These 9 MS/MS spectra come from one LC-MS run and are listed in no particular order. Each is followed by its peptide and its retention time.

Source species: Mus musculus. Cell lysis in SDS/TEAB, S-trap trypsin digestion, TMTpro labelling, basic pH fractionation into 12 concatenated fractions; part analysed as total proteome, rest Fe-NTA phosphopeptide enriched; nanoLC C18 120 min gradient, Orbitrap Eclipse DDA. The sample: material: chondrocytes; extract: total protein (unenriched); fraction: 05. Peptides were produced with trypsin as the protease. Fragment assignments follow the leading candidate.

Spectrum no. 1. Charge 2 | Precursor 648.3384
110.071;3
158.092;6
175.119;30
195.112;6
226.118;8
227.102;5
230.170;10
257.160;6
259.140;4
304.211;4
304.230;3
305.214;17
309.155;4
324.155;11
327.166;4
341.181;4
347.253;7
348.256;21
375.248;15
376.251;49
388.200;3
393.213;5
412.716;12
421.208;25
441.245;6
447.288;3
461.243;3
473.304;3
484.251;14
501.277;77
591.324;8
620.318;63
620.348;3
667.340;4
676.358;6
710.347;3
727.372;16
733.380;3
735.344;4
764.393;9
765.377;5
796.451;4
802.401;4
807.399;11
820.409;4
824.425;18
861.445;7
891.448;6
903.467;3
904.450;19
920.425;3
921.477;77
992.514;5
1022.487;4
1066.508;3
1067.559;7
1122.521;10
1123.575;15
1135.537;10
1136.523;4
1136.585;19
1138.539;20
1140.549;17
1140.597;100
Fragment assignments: y1 (175.119), y6 (620.318), y7 (735.344), y9 (920.425), b1 (376.251), b2 (447.288), b4 (676.358), b5 (733.380), b6 (820.409), b7 (891.448), b8 (1022.487), y1-NH3 (158.092), y2-NH3 (257.160), y3-NH3 (388.200), b6-H2O (802.401), a1 (348.256), intact tag (305.214)
Leading candidate: (tmtpro)-AANN(deam)GSAMVR
How sure: 99%
Retention time: 37.3 min

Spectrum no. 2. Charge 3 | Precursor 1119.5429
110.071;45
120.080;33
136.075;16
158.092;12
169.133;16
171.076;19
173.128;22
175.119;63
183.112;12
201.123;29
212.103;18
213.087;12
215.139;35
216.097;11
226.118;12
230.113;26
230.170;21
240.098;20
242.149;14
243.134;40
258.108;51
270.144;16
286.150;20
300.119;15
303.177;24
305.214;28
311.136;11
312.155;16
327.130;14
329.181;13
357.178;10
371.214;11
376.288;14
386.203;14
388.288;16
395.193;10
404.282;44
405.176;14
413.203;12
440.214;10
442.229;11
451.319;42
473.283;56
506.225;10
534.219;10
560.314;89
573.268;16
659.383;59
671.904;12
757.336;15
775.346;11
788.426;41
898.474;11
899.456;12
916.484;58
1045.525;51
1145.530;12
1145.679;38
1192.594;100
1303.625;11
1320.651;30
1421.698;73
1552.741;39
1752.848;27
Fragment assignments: y1 (175.119), y2 (303.177), y4 (473.283), y5 (560.314), y6 (659.383), y7 (788.426), y8 (916.484), y9 (1045.525), y10 (1192.594), y11 (1320.651), y12 (1421.698), y13 (1552.741), y15 (1752.848), b2 (243.134), b7 (775.346), b10 (1145.530), y1-NH3 (158.092), y2-NH3 (286.150), y7-NH3²⁺ (386.203), y8-H2O (898.474), y8-NH3 (899.456), y11-NH3 (1303.625), b3-H2O (312.155), b4-H2O (413.203), b7-H2O (757.336), a2 (215.139), internal SI-CO (173.128), internal SI-H2O (183.112), internal SI (201.123), internal TQ-H2O (212.103), internal NT (216.097), internal TQ (230.113), internal QE-H2O (240.098), internal LQ (242.149), internal QE (258.108), internal NTL (329.181), internal QEV (357.178), internal QFE (405.176), internal LQEA (442.229), internal TQFE (506.225), internal FEQE (534.219), imm. F (120.080)
Leading candidate: LESTENTLQEATSSISLMTQFEQEVSGLQR
How sure: 99%
Retention time: 128.0 min

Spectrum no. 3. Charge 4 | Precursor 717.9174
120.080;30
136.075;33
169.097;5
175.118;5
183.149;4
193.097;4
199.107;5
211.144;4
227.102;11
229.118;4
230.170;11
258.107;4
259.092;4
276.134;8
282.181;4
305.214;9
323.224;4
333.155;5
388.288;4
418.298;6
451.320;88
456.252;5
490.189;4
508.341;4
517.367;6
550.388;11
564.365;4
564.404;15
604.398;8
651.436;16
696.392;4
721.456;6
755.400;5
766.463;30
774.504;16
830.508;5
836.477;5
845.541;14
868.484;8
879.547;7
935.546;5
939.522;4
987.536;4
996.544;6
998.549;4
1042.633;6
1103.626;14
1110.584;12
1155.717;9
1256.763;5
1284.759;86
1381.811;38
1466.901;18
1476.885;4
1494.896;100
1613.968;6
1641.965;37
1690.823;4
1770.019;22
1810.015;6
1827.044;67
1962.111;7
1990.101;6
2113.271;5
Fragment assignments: y1 (451.320), y2 (564.404), y3 (651.436), y4 (766.463), y5 (879.547), b7 (1042.633), b8 (1155.717), b9 (1284.759), b10 (1381.811), b11 (1494.896), b12 (1641.965), b13 (1770.019), b14 (1827.044), b15 (1990.101), b11-H2O (1476.885), b14-NH3 (1810.015), a9 (1256.763), a11 (1466.901), a12 (1613.968), a15 (1962.111), internal PI-CO (183.149), internal EP-CO (199.107), internal PI (211.144), internal EP (227.102), internal ID (229.118), internal FQ (276.134), internal FQG (333.155), imm. F (120.080), imm. Y (136.075), intact tag (305.214)
Leading candidate: (tmtpro)-VGTRPINLEPIFQGYIDSLK(tmtpro)
How sure: 99%
Retention time: 120.6 min

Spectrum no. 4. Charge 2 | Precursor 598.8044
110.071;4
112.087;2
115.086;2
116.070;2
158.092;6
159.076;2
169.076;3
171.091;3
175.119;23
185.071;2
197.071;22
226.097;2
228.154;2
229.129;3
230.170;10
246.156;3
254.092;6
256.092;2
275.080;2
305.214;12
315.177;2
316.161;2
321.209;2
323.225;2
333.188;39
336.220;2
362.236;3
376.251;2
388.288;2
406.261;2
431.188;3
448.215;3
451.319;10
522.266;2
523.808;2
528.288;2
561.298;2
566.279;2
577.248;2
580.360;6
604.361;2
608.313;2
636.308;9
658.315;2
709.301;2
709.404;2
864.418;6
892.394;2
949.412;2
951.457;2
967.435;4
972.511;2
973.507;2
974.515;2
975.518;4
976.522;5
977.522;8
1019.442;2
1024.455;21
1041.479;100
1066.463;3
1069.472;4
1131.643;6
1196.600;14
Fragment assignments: y1 (175.119), y2 (246.156), y3 (333.188), y4 (448.215), y5 (561.298), b1 (362.236), b2 (522.266), b3 (636.308), b5 (864.418), b6 (951.457), y1-NH3 (158.092), y2-NH3 (229.129), y3-H2O (315.177), y3-NH3 (316.161), y4-NH3 (431.188), y6-NH3 (658.315), a3 (608.313), precursor (1196.600), imm. R-NH3 (112.087), intact tag (305.214)
Leading candidate: (tmtpro)-GC(cam)NLDSAR
How sure: 99%
Retention time: 32.1 min

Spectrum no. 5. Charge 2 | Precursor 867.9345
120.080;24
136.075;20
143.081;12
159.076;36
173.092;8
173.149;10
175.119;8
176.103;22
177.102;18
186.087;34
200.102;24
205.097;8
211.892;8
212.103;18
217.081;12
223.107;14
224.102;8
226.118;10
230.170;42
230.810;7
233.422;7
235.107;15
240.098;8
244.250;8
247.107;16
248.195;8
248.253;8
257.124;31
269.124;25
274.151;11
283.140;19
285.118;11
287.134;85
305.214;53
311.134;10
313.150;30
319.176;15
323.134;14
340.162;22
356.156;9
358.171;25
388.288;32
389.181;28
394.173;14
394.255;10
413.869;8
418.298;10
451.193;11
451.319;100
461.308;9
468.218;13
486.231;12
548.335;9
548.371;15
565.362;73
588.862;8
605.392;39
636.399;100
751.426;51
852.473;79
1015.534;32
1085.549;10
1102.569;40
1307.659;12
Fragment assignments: y1 (451.319), y2 (565.362), y3 (636.399), y4 (751.426), y5 (852.473), y6 (1015.534), y7 (1102.569), b2 (159.076), b3 (287.134), b4 (358.171), b6 (486.231), y2-NH3 (548.335), y7-NH3 (1085.549), b3-H2O (269.124), b4-H2O (340.162), b6-H2O (468.218), internal AA (143.081), internal GF-CO (177.102), internal GQ (186.087), internal QA (200.102), internal GF (205.097), internal TD (217.081), internal FS (235.107), internal GQA (257.124), imm. F (120.080), imm. Y (136.075), intact tag (305.214)
Leading candidate: TGQAAGFSYTDANK(tmtpro)
How sure: 99%
Retention time: 54.8 min

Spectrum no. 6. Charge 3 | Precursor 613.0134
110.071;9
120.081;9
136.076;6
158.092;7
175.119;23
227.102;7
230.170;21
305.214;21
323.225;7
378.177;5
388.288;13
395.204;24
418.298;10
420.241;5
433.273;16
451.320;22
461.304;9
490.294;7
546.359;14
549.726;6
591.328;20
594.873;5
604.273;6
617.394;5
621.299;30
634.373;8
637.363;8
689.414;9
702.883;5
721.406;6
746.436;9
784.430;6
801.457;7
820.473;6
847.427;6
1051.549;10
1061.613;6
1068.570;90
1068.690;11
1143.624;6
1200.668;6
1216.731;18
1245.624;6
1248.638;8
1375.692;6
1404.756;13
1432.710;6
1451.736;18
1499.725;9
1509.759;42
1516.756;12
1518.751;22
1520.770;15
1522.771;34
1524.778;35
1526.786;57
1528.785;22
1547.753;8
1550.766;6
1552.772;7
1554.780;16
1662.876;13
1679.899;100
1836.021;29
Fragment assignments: y1 (175.119), y3 (395.204), y5 (621.299), y7 (1200.668), y9 (1404.756), y9²⁺ (702.883), b1 (433.273), b2 (490.294), b3 (637.363), b4 (784.430), b5 (1216.731), y1-NH3 (158.092), y3-NH3 (378.177), y5-NH3 (604.273), imm. F (120.081), imm. Y (136.076), intact tag (305.214)
Leading candidate: (tmtpro)-QGFFK(tmtpro)PEYGR
How sure: 99%
Retention time: 70.3 min

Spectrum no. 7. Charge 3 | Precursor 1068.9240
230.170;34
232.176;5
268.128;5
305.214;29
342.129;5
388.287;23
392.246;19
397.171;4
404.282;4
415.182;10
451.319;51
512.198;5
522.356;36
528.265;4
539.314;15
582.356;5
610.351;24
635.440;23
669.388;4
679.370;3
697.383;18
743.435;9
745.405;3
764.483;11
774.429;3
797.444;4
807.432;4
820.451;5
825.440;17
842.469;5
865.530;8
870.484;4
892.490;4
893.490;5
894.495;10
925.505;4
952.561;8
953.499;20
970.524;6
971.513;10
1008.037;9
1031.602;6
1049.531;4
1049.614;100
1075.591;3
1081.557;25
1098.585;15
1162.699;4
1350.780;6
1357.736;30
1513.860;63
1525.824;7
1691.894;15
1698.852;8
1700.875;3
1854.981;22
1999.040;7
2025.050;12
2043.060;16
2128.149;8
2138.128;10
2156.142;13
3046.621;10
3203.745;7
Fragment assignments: y1 (451.319), y2 (522.356), y3 (635.440), y4 (764.483), y5 (865.530), y6 (952.561), y7 (1049.614), y8 (1162.699), y10 (1350.780), y13 (1691.894), b1 (392.246), b2 (539.314), b3 (610.351), b4 (697.383), b5 (825.440), b6 (953.499), b7 (1081.557), b8 (1513.860), b10²⁺ (870.484), b11 (1854.981), b12²⁺ (971.513), b13 (2043.060), b14 (2156.142), y7-H2O (1031.602), b4-H2O (679.370), b5-H2O (807.432), b9-NH3²⁺ (797.444), b13-H2O (2025.050), b14-H2O (2138.128), a3 (582.356), a4 (669.388), a6 (925.505), a14 (2128.149), internal PED (342.129), internal PSTE (415.182), internal PSTEL (528.265), internal K(tmtpro)PED (774.429), intact tag (305.214)
Leading candidate: (tmtpro)-SFASQQQK(tmtpro)PEDSTIPSTELAK(tmtpro)
How sure: 99%
Retention time: 75.3 min

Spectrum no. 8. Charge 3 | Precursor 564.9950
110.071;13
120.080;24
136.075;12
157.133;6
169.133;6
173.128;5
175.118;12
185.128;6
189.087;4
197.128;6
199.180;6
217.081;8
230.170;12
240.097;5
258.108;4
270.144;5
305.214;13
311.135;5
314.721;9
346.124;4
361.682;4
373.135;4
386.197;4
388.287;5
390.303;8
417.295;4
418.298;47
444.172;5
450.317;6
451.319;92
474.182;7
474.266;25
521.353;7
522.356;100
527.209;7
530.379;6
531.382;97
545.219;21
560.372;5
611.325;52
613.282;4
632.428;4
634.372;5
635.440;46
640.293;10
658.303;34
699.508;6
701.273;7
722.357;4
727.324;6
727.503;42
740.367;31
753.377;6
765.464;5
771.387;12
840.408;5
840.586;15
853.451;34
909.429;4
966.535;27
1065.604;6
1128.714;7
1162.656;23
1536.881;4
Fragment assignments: y1 (451.319), y2 (522.356), y3 (635.440), b2 (217.081), b3 (346.124), b4 (474.182), b5 (545.219), b6 (658.303), b7 (771.387), b5-H2O (527.209), b6-H2O (640.293), b7-H2O (753.377), b8-H2O (840.408), a2 (189.087), internal DEQ (373.135), internal DEQA (444.172), intact tag (305.214)
Leading candidate: TDEQALLSSILAK(tmtpro)
How sure: 99%
Retention time: 110.0 min

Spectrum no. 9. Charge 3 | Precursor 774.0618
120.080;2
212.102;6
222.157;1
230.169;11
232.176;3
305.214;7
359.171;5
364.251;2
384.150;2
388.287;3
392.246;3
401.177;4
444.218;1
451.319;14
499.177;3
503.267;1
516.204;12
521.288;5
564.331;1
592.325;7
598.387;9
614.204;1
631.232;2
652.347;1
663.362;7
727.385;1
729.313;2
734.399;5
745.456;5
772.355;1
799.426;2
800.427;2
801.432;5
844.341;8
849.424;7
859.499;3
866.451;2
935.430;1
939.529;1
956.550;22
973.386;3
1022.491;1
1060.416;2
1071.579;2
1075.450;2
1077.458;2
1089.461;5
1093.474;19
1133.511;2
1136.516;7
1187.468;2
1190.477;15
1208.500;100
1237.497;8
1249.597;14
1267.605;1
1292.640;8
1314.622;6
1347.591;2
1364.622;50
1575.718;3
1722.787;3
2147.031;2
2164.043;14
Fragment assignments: y1 (451.319), y2 (598.387), y3 (745.456), y4 (859.499), y5 (956.550), y6 (1071.579), b1 (392.246), b2 (521.288), b3 (592.325), b4 (663.362), b5 (734.399), b6 (849.424), b7²⁺ (503.267), b9 (1249.597), b10 (1364.622), b12 (1575.718), b13 (1722.787), b14²⁺ (935.430), y5-NH3 (939.529), b10-NH3 (1347.591), a1 (364.251), a3 (564.331), internal PNF (359.171), internal DRE (401.177), internal DRED (516.204), imm. F (120.080), intact tag (305.214)
Leading candidate: (tmtpro)-SEAAADREDDPNFFK(tmtpro)
How sure: 99%
Retention time: 69.7 min